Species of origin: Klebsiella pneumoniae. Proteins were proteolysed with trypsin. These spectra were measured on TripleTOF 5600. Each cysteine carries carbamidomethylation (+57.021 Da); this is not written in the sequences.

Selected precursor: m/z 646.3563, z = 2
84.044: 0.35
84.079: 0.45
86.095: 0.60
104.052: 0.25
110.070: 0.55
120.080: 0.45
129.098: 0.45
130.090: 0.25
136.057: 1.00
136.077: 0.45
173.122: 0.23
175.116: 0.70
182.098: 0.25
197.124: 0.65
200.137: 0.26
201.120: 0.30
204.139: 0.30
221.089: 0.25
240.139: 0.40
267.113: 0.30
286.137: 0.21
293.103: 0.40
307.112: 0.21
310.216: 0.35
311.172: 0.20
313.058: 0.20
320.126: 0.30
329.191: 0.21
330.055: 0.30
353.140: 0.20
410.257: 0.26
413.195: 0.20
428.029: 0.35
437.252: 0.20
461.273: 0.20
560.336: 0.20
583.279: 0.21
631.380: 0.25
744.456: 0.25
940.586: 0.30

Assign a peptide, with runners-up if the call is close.
YGMPVLAVTGVGK [0.99]

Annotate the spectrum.
86.095: imm(L/I); 84.079: imm(K-NH3); 136.077: imm(Y); 940.586: y10; 631.380: y7; 104.052: imm(M); 221.089: b2; 744.456: y8; 461.273: y5; 560.336: y6

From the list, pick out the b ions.
b2.

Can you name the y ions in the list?
y5, y6, y7, y8 and y10.